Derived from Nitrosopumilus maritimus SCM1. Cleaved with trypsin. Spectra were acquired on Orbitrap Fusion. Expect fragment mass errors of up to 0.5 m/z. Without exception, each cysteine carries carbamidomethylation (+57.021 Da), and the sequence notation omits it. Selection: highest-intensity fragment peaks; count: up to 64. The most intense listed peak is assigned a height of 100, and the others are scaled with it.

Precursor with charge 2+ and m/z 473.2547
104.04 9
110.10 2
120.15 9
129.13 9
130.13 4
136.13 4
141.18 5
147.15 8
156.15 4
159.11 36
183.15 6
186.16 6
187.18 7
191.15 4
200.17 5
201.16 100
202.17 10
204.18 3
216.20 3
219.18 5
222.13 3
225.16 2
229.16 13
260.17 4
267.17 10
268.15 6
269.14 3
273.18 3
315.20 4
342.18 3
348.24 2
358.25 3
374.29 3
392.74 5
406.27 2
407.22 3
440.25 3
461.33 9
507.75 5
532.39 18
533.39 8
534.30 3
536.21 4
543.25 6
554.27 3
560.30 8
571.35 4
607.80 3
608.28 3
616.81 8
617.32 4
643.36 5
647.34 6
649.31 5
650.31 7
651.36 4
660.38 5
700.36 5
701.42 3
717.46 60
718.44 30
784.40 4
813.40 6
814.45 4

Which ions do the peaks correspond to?
m/z 129.13: y1-H2O
m/z 147.15: y1
m/z 201.16: a2
m/z 229.16: b2
m/z 260.17: y2
m/z 374.29: y3
m/z 461.33: y4
m/z 532.39: y5
m/z 533.39: y5 M+1
m/z 554.27: b6-H2O
m/z 643.36: y6-NH3
m/z 660.38: y6
m/z 700.36: y7-NH3
m/z 717.46: y7
m/z 718.44: y7 M+1

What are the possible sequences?
DIGQASNIK
Match confidence: near certain